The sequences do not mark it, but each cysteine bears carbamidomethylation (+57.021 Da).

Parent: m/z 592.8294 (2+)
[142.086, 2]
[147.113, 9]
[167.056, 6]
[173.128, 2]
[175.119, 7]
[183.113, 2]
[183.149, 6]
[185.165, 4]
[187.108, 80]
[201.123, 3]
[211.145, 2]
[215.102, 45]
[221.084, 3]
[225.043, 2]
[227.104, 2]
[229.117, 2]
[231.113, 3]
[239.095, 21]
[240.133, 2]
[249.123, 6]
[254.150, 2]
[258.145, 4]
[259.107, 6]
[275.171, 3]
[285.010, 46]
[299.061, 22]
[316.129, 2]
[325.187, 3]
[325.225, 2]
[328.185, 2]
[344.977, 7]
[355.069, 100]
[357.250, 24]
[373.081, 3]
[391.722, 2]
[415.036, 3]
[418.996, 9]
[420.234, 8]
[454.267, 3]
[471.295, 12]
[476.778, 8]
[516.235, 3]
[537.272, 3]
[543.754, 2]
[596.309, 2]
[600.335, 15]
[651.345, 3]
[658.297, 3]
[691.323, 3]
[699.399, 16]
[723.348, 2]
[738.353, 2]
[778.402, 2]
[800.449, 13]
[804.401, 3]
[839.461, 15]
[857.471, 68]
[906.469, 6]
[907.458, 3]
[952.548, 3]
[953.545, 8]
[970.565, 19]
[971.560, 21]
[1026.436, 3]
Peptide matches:
  DVLGTVENPIK - 99%
Calculated monoisotopic mass: 1183.6449 Da
Error: -0.5 ppm
Explained intensity: 56%
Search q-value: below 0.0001
Taxon: Bdellovibrio bacteriovorus
Measured neutral mass: 1183.644 Da
What each peak is: 147.113 (y1), 173.128 (int. TV-CO), 183.113 (int. TV-H2O), 183.149 (int. PI-CO), 187.108 (a2), 201.123 (int. TV), 211.145 (int. PI), 215.102 (b2), 229.117 (int. VE), 240.133 (int. GTV-H2O), 258.145 (int. GTV), 325.187 (int. NPI), 328.185 (b3), 357.250 (y3), 391.722 (y7-H2O++), 420.234 (y8-H2O++), 454.267 (y4-NH3), 471.295 (y4), 476.778 (y9-H2O++), 600.335 (y5), 699.399 (y6), 800.449 (y7), 839.461 (y8-H2O), 857.471 (y8), 907.458 (b9-H2O), 952.548 (y9-H2O), 970.565 (y9), 971.560 (y9 M+1)

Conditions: The sample: organism: Bdellovibrio bacteriovorus; material: cells; extract: whole cell extract; method: Q Exactive, HCD, 120 min gradient. Protease used: trypsin. Peptides were fragmented with HCD.